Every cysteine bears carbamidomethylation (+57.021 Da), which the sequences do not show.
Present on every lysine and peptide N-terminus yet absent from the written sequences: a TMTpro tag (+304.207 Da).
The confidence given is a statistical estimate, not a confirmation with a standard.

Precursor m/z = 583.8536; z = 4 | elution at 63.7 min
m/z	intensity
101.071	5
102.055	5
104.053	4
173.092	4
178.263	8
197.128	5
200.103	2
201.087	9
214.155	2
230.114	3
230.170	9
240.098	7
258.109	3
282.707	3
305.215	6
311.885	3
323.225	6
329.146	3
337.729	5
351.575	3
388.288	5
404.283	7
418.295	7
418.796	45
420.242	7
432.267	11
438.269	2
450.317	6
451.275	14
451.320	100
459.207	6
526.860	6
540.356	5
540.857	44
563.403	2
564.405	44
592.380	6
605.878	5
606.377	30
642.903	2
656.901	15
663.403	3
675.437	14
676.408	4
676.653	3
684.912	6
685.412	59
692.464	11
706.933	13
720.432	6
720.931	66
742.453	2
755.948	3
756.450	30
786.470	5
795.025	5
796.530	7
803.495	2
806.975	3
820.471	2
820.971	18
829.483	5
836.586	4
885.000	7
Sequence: VKPFMTGAAEQIK
Chance of being right: 99%
PTMs: only the fixed ones
Monoisotopic mass: 2331.3806 Da
Bond coverage: 11 of 12
Protein's organism: Mus musculus
Precursor neutral mass: 2331.385 Da
Assigned peaks:
y1 451.320
y2 564.405
y2 2+ 282.707
y3 692.464
b1 404.283
b2 836.586
b2 2+ 418.796
b4 2+ 540.857
b5 2+ 606.377
b6 2+ 656.901
b7 2+ 685.412
b8 2+ 720.931
b9 2+ 756.450
b10 2+ 820.971
b11 2+ 885.000
y3-NH3 675.437
y4-H2O 803.495
b7-H2O 2+ 676.408
int(AE-CO) 173.092
int(GAA) 200.103
int(AE) 201.087
int(TGA) 230.114
int(EQ-H2O) 240.098
int(EQ) 258.109
int(AEQ) 329.146
immonium Q 101.071
immonium E 102.055
immonium M 104.053
tag ion 305.215

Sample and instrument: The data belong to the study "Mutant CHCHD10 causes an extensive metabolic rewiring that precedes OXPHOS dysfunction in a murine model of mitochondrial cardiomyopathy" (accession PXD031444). The material is from Mus musculus. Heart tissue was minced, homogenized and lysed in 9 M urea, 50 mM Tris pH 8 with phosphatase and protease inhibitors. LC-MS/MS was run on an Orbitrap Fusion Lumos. Sample details: material: heart. Protein digestion was performed with trypsin. Spectra were recorded on Orbitrap Fusion Lumos using HCD fragmentation.